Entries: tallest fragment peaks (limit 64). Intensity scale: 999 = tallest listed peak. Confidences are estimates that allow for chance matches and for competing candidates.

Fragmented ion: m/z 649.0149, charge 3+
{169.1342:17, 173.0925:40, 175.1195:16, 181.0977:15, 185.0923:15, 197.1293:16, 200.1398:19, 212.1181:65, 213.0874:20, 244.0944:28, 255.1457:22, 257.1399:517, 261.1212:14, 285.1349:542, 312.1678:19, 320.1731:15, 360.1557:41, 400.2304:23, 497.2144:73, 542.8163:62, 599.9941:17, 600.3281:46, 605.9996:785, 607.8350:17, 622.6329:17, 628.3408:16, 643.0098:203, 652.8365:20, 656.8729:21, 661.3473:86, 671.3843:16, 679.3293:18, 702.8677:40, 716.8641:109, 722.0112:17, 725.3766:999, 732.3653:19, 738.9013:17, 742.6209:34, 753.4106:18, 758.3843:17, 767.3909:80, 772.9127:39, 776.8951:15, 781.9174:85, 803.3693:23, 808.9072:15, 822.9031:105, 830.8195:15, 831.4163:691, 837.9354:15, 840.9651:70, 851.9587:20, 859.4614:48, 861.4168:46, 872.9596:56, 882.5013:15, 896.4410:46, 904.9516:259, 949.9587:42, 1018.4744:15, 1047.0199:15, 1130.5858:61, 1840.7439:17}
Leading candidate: EPRSYVESVARTAVAGPR
Chance of being right: 90%
Modifications: none | Theoretical neutral mass: 1944.0177 Da | Share of listed intensity explained: 23% | Bonds covered: 8 of 17 | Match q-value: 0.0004 | Source protein: Tensin-1 (Tns1, E9Q0S6) | Residues: 1176-1193 | Neutral mass: 1944.023 Da | Stretches of unproven order: P2-R3, S4-Y5, S8-R11, T12-V14, A15-P17
Fragment annotation:
606.00 y17³⁺
643.01 parent-H2O³⁺
781.92 y15²⁺
542.82 y11²⁺
861.42 b7
772.91 y15-H2O²⁺
400.23 y4
255.15 y2-NH3
656.87 y13²⁺
312.17 y3-NH3
732.37 b6
671.38 y7
175.12 y1

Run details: Digestion enzyme: none used. The experiment used Q Exactive as its mass spectrometer.